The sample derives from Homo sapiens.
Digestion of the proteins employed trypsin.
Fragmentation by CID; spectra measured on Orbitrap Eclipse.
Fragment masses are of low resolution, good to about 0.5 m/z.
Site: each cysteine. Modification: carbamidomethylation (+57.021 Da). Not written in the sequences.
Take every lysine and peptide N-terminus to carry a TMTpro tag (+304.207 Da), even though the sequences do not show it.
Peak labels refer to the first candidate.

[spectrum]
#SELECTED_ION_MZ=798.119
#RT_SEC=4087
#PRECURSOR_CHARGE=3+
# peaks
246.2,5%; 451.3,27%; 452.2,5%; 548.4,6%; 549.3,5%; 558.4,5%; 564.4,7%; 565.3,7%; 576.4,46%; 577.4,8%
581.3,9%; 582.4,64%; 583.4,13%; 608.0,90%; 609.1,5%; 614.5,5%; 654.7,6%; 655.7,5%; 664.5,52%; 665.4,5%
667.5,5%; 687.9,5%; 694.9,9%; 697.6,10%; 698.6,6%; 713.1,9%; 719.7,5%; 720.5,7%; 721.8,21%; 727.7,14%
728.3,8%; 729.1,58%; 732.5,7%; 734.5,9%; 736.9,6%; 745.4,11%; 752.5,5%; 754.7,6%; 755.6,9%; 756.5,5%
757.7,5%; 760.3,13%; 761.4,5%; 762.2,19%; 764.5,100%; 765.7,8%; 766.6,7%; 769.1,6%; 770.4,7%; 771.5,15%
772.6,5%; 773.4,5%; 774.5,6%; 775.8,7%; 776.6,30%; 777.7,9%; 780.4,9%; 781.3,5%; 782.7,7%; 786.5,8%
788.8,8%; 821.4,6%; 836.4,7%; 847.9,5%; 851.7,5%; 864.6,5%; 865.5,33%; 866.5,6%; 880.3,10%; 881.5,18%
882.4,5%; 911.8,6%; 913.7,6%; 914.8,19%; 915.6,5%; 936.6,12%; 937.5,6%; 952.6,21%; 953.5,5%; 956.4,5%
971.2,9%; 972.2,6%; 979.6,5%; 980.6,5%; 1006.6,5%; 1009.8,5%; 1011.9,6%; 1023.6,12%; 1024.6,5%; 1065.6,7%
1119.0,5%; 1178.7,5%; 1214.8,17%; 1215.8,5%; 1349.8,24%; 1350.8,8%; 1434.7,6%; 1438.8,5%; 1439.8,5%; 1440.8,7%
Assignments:
mz,ion
451.3,y1
452.2,y1 isotope
548.4,a3
564.4,y2-H2O
576.4,b3
577.4,b3 isotope
582.4,y2
583.4,y2 isotope
608.0,b9++
664.5,b10++
697.6,y3
729.1,b11++
755.6,b12-H2O++
764.5,b12++
786.5,b5
865.5,y5
866.5,y5 isotope
936.6,y6
937.5,y6 isotope
1065.6,y7
1178.7,y8
1214.8,b9
1215.8,b9 isotope
Top candidate: ATVPLQSNVIEAAPDMK 0.99
Modifications: only the fixed ones
Formula: C93[13C]14H180N22[15N]4O32S
Calculated mass: 2391.3329 Da
Matched intensity: 49%
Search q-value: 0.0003
Species: Homo sapiens
Stretches of unproven order: A1-V3, P4-L5, Q6-V9, A13-P14